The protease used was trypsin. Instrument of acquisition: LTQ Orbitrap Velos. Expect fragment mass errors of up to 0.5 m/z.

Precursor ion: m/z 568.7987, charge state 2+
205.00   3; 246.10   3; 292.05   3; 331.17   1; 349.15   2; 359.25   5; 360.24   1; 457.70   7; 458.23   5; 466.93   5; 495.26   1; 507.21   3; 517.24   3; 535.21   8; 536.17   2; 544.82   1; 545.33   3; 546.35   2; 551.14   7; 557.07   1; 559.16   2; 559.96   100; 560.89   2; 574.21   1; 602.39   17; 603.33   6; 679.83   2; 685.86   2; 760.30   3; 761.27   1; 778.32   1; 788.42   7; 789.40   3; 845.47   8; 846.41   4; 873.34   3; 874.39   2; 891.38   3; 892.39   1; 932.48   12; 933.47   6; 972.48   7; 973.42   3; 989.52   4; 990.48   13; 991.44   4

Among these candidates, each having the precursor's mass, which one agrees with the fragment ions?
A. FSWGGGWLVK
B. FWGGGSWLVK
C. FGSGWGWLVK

Final answer: C, FGSGWGWLVK. Matched b and y ions stand at 10 for A, 8 for B and 17 for C.

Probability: 99%
Assignments: b2 (205.00) | y2 (246.10) | b3 (292.05) | b4-H2O (331.17) | b4 (349.15) | y3 (359.25) | y3+i (360.24) | y8(2+) (466.93) | a5 (507.21) | b5-H2O (517.24) | b5 (535.21) | b5+i (536.17) | y4 (545.33) | precursor-H2O(2+) (559.96) | b6-H2O (574.21) | y5 (602.39) | y5+i (603.33) | b7-H2O (760.30) | b7-H2O+i (761.27) | b7 (778.32) | y6 (788.42) | y6+i (789.40) | y7 (845.47) | y7+i (846.41) | b8-H2O (873.34) | b8 (891.38) | b8+i (892.39) | y8 (932.48) | y8+i (933.47) | y9 (989.52) | b9 (990.48) | b9+i (991.44)